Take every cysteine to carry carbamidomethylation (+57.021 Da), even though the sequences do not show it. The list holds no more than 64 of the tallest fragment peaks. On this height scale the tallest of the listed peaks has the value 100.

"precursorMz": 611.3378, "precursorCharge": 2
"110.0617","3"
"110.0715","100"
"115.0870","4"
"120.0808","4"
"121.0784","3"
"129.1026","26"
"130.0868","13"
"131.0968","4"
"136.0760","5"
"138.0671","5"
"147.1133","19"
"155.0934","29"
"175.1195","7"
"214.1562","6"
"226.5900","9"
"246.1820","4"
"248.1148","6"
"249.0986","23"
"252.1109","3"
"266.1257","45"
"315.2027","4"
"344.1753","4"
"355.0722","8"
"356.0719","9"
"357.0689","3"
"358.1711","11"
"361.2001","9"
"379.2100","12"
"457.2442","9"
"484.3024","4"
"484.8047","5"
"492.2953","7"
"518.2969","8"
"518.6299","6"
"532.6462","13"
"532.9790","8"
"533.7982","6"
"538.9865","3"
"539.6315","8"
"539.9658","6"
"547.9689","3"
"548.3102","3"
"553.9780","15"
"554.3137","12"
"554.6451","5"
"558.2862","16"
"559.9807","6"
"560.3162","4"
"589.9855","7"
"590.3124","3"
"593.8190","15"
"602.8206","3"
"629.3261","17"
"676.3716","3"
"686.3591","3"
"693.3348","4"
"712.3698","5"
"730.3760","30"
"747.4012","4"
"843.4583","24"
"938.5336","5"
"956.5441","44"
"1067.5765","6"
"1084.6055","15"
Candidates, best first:
* HQLITATVN(-nh3)GGK - medium
Observed mass: 1220.661 Da
Marked peaks:
"110.0617","3" unassigned
"110.0715","100" H immonium
"115.0870","4" unassigned
"120.0808","4" unassigned
"121.0784","3" unassigned
"129.1026","26" y1-H2O
"130.0868","13" y1-NH3
"131.0968","4" unassigned
"136.0760","5" unassigned
"138.0671","5" unassigned
"147.1133","19" y1
"155.0934","29" unassigned
"175.1195","7" unassigned
"214.1562","6" unassigned
"226.5900","9" unassigned
"246.1820","4" unassigned
"248.1148","6" b2-H2O
"249.0986","23" b2-NH3
"252.1109","3" unassigned
"266.1257","45" b2
"315.2027","4" unassigned
"344.1753","4" unassigned
"355.0722","8" unassigned
"356.0719","9" unassigned
"357.0689","3" unassigned
"358.1711","11" y4
"361.2001","9" b3-H2O
"379.2100","12" b3
"457.2442","9" y5
"484.3024","4" unassigned
"484.8047","5" unassigned
"492.2953","7" b4
"518.2969","8" unassigned
"518.6299","6" unassigned
"532.6462","13" unassigned
"532.9790","8" unassigned
"533.7982","6" y11-H2O++
"538.9865","3" unassigned
"539.6315","8" unassigned
"539.9658","6" unassigned
"547.9689","3" unassigned
"548.3102","3" unassigned
"553.9780","15" unassigned
"554.3137","12" unassigned
"554.6451","5" unassigned
"558.2862","16" y6
"559.9807","6" unassigned
"560.3162","4" unassigned
"589.9855","7" unassigned
"590.3124","3" unassigned
"593.8190","15" unassigned
"602.8206","3" prec-NH3++
"629.3261","17" y7
"676.3716","3" unassigned
"686.3591","3" unassigned
"693.3348","4" unassigned
"712.3698","5" y8-H2O
"730.3760","30" y8
"747.4012","4" unassigned
"843.4583","24" y9
"938.5336","5" y10-H2O
"956.5441","44" y10
"1067.5765","6" y11-NH3
"1084.6055","15" y11

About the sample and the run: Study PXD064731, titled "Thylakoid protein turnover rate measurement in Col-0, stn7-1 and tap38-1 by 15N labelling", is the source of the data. The sample material stems from Arabidopsis thaliana. Sample details: strain: Col-0; genotype: wild type; treatment: 15N metabolic labelling. Proteins were digested with trypsin. Acquired on Orbitrap Exploris 240 with HCD.